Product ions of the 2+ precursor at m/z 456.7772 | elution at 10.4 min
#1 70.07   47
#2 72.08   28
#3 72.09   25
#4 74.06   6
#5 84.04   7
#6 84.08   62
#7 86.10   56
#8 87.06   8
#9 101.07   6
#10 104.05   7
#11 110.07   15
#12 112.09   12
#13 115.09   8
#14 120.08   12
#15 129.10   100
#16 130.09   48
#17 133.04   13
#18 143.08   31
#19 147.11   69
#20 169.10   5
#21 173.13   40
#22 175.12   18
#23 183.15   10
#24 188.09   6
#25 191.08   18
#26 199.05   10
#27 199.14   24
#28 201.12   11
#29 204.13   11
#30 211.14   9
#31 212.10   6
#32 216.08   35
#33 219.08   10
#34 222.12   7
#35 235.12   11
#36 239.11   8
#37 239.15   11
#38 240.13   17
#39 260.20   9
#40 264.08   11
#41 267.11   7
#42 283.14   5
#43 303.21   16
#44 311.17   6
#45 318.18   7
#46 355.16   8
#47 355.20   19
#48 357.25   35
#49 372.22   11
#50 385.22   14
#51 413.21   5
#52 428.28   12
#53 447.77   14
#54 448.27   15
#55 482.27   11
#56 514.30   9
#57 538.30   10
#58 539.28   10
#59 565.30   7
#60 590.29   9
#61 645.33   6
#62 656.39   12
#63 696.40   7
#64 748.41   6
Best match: QKDLAPLK (firm)
Mods: none; Formula: C41H73N11O12; Calculated mass: 911.5440 Da; Matched intensity: 50%; Protein match: Corrinoid adenosyltransferase (yvqK, A0A0K2GBC6); Position in protein: 112-119; Taxon: Nitrospira moscoviensis; Observed mass: 911.540 Da
Assignments: 129.10 y1-H2O, 147.11 y1, 84.08 Imm-K-NH3, 86.10 Imm-L/I, 130.09 y1-NH3, 70.07 Imm-P, 357.25 y3, 240.13 b2-NH3, 448.27 p-NH3 2+, 447.77 p-H2O 2+, 428.28 y4, 656.39 y6, 239.15 b2-H2O, 539.28 b5-NH3, 538.30 b5-H2O, 260.20 y2, 355.16 b3-NH3, 318.18 b6-H2O 2+, 84.04 Imm-Q-NH3, 101.07 a1

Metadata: Species: Nitrospira moscoviensis. Experimental condition: run type: fraction series; strain: M-1; genome: NZ_CP011801.1; material: cells; medium: NOB mineral salts medium with nitrite; setting: membrane bioreactor, steady state; extract: soluble protein fraction, high pH reversed-phase fractionated; fraction: high pH fraction 2. The digesting enzyme was trypsin. Spectrometer: Q Exactive.